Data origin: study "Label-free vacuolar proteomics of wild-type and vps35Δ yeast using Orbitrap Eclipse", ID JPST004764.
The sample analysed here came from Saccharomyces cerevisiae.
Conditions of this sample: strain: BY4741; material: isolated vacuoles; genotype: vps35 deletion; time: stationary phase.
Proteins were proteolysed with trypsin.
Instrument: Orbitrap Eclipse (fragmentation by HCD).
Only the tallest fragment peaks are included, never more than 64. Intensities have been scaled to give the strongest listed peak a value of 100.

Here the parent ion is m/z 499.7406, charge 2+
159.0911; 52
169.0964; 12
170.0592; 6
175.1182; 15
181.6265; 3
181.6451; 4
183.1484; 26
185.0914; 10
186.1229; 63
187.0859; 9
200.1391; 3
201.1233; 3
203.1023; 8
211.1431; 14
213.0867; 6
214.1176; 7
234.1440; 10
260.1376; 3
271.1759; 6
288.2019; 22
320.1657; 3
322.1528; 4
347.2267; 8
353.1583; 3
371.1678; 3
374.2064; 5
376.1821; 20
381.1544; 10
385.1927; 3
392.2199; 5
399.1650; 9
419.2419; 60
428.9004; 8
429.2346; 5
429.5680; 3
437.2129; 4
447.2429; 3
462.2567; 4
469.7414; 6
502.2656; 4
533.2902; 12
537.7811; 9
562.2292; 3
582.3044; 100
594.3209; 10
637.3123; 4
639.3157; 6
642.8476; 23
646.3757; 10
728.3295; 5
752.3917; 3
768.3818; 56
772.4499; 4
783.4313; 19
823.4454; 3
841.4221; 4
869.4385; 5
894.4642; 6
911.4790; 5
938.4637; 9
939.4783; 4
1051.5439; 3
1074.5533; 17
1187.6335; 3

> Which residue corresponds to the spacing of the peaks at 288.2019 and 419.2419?
Gap: 131.0400 | Match: methionine (M) | Residue mass: 131.0405

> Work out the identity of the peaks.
{"y1 +R": 175.1182, "y2 +L": 288.2019, "y3 +M": 419.2419, "y4 +Y": 582.3044, "y5 +W": 768.3818, "y6 +T": 869.4385, "y2-17": 271.1759, "y5-17^2+": 376.1821, "b2-18": 213.0867, "b3-18": 399.1650, "b4-18": 562.2292, "a2": 203.1023, "imm(W)": 159.0911}

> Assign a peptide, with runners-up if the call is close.
ETWYMLR
Assignment confidence: 99%
Not ruled out: none found